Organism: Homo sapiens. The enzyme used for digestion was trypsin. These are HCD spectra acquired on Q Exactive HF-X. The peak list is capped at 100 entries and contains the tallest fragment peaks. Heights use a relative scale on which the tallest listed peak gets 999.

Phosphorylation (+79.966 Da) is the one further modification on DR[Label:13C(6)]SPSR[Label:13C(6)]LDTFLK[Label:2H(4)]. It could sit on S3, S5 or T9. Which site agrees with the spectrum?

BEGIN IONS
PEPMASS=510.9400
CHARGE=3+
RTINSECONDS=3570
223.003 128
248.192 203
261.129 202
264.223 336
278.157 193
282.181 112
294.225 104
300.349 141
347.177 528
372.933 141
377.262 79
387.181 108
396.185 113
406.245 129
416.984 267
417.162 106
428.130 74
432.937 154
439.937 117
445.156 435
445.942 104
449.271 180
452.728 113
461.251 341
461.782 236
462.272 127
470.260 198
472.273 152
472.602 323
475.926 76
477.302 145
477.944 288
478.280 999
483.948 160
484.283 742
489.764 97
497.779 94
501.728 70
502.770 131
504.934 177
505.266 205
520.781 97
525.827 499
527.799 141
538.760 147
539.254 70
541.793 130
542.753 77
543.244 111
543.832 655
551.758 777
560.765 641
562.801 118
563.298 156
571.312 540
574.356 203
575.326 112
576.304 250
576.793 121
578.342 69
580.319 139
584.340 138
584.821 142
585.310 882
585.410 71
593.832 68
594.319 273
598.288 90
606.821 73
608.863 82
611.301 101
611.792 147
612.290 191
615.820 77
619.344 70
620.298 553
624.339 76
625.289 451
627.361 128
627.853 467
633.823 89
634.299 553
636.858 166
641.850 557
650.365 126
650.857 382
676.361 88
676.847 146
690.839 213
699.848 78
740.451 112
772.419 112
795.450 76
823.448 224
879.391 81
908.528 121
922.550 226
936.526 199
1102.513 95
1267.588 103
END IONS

A modification at S3 accounts for b(3) at 445.156 and y(9)(2+) at 543.832, whereas one at S5 does not. Placement on S3 fits b(3) at 445.156, y(9)(2+) at 543.832 and y(5) at 627.361; placement on T9 does not. The modification is located at S3, i.e. DR[Label:13C(6)]S[Phospho]PSR[Label:13C(6)]LDTFLK[Label:2H(4)].

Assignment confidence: 0.99
Identified fragments:
261.129	b(2)-NH3
264.223	y(2)
278.157	b(2)
347.177	b(3)-H3PO4
387.181	b(6)-H2O(2+)
396.185	b(6)(2+)
417.162	a(3)
428.130	b(3)-NH3
445.156	b(3)
452.728	b(7)(2+)
461.251	b(8)-H3PO4(2+)
478.280	precursor-H3PO4(3+)
501.728	b(8)-NH3(2+)
504.934	precursor-H2O(3+)
505.266	precursor-NH3(3+)
543.832	y(9)(2+)
551.758	b(9)-H2O(2+)
560.765	b(9)(2+)
575.326	internal PSR[Label:13C(6)]LD
578.342	y(10)-H3PO4(2+)
585.310	b(10)-H3PO4(2+)
625.289	b(10)-H2O(2+)
627.361	y(5)
634.299	b(10)(2+)
641.850	b(11)-H3PO4(2+)
690.839	b(11)(2+)
740.451	y(6)
1102.513	b(9)-H2O
1267.588	b(10)